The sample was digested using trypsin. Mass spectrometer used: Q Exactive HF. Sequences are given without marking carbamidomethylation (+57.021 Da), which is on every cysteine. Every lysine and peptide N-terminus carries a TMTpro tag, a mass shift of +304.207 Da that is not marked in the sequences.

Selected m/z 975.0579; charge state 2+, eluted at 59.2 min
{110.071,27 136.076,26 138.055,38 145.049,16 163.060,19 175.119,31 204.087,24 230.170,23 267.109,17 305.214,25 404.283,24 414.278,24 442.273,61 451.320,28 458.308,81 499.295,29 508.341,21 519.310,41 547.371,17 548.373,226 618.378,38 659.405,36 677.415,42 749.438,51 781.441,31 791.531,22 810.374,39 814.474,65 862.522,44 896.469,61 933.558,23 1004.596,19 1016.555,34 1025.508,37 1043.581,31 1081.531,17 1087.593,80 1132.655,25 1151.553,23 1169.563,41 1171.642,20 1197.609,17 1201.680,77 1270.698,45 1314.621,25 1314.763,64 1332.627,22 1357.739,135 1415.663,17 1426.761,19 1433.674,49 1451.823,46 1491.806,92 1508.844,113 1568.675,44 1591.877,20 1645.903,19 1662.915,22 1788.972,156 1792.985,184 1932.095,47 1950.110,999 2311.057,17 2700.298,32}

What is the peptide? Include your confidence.
HGHLIAAQMLDVAIR
Conf.: 0.99
Close rivals: none

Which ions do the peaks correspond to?
imm(H) 110.071
y1+ 175.119
cleaved tag 305.214
a1+ 414.278
b1+ 442.273
y4+ 458.308
b2+ 499.295
b4+ 749.438
b5+ 862.522
b6+ 933.558
b7+ 1004.596
y9+ 1016.555
y10+ 1087.593
b8+ 1132.655
b11+ 1491.806